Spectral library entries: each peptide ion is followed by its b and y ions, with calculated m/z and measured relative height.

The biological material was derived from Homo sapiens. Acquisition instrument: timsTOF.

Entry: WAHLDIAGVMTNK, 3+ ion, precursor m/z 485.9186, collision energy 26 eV
261.156	31.6 y2+
362.203	50.0 y3+
395.183	59.2 b3+
493.244	55.3 y4+
592.312	45.4 y5+
623.294	30.3 b5+
649.334	51.3 y6+
720.371	40.8 y7+
736.378	83.5 b6+
807.415	44.7 b7+
864.436	100.0 b8+

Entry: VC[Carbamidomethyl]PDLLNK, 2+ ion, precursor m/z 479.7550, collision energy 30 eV
260.106	42.5 b2+
261.156	78.1 y2+
374.240	13.7 y3+
487.324	82.2 y4+
602.351	100.0 y5+
699.404	49.3 y6+
859.434	74.0 y7+

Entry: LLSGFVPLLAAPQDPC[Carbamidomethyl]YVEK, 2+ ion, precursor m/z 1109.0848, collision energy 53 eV
276.155	9.6 y2+
375.224	95.8 y3+
518.297	57.5 b5+
617.366	93.6 b6+
714.419	46.8 b7+
795.371	87.3 y6+
827.503	52.1 b8+
910.398	100.0 y7+
1038.456	60.6 y8+
1135.509	85.1 y9+
1206.546	9.6 y10+
1600.804	37.2 y14+

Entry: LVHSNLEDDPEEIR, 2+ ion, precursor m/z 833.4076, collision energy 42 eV
350.219	100.0 b3+
437.251	53.0 b4+
546.288	63.0 y4+
551.294	47.0 b5+
643.341	64.0 y5+
664.378	10.0 b6+
758.368	81.0 y6+
793.420	75.0 b7+
873.395	41.0 y7+
908.447	24.0 b8+
1002.437	40.0 y8+
1023.474	42.0 b9+
1115.521	61.0 y9+
1316.596	23.0 y11+

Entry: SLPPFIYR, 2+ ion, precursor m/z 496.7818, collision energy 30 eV
338.182	38.1 y2+
451.266	31.7 y3+
598.335	93.7 y4+
695.388	100.0 y5+
792.440	81.0 y6+

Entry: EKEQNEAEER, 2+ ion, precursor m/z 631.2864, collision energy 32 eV
258.145	100.0 b2+
387.187	50.0 b3+
433.204	57.6 y3+
504.241	72.9 y4+
515.246	50.0 b4+
747.327	54.2 y6+
875.385	55.1 y7+
1004.428	31.3 y8+